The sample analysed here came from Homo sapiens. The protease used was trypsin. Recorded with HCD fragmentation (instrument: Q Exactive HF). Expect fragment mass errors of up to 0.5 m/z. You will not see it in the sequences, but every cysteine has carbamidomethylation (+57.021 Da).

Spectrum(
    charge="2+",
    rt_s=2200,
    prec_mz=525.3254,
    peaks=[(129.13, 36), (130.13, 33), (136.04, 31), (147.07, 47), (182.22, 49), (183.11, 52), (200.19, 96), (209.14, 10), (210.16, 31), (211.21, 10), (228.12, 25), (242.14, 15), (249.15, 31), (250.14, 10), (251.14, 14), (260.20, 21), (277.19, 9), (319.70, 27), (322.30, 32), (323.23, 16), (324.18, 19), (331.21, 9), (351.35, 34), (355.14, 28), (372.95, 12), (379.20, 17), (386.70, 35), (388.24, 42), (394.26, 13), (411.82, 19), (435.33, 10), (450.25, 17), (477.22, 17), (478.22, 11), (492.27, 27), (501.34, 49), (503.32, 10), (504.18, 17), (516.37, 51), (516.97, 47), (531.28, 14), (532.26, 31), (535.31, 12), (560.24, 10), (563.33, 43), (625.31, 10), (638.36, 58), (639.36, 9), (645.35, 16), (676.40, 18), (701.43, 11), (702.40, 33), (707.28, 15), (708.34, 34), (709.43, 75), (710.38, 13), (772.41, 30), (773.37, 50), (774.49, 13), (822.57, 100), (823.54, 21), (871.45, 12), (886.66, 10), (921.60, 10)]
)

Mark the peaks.
147.07 y1 +K
260.20 y2 +L
331.21 y3 +A
388.24 y4 +G
501.34 y5 +L
251.14 y5^2
638.36 y6 +H
319.70 y6^2
709.43 y7 +A
822.57 y8 +L
411.82 y8^2
921.60 y9 +V
228.12 b2 +QV
129.13 y1-H2O
242.14 y2-H2O
210.16 b2-H2O
324.18 b3-NH3
394.26 b4-H2O
531.28 b5-H2O
645.35 b6-NH3
701.43 b7-H2O
772.41 b8-H2O
200.19 a2
516.37 p-H2O^2
639.36 y6 isotope
710.38 y7 isotope
823.54 y8 isotope

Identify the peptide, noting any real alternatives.
  QVLAHLGALK - 99%